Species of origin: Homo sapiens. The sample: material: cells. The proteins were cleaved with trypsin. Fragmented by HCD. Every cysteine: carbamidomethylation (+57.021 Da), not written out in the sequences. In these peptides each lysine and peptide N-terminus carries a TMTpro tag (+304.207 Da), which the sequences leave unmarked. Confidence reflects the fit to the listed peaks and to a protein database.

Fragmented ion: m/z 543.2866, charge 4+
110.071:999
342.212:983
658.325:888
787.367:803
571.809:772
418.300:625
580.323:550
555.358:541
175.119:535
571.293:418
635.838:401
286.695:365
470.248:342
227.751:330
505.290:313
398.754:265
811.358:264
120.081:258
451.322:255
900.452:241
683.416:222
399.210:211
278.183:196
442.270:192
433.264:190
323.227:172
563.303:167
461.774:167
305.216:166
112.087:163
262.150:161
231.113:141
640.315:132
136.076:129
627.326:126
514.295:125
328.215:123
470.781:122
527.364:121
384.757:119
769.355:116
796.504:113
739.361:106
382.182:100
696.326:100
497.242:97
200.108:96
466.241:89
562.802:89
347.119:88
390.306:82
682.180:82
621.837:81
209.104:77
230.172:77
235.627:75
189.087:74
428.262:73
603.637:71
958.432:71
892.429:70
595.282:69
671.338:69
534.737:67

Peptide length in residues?
A total of 17 residues.

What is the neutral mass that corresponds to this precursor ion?
2169.117 Da = 4 × (m/z − 1.00728).

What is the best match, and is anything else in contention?
- LHQLSGSDQLESTAHSR, high

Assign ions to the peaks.
110.071 = immonium H; 112.087 = immonium R-NH3; 175.119 = y1; 189.087 = internal ST; 200.108 = y3^2+; 209.104 = internal AH; 235.627 = y4^2+; 262.150 = y2; 278.183 = b2^2+; 305.216 = tag ion; 342.212 = b3^2+; 347.119 = internal SGSD; 382.182 = y3-NH3; 390.306 = a1; 398.754 = b4^2+; 399.210 = y3; 418.300 = b1; 433.264 = b5-H2O^2+; 442.270 = b5^2+; 461.774 = b6-H2O^2+; 466.241 = internal HQLS; 470.248 = y4; 470.781 = b6^2+; 505.290 = b7-H2O^2+; 514.295 = b7^2+; 527.364 = a2; 555.358 = b2; 562.802 = b8-H2O^2+; 571.293 = y5; 571.809 = b8^2+; 627.326 = b9-NH3^2+; 635.838 = b9^2+; 640.315 = y6-H2O; 658.325 = y6; 683.416 = b3; 769.355 = y7-H2O; 787.367 = y7; 796.504 = b4; 900.452 = y8

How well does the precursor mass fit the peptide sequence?
Calculation gives m/z 543.2848, hence an error of +3.4 ppm.

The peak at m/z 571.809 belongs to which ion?
Peak m/z 571.809 -> b8^2+: the first 8 residues (LHQLSGSD), charge 2+.

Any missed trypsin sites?
No.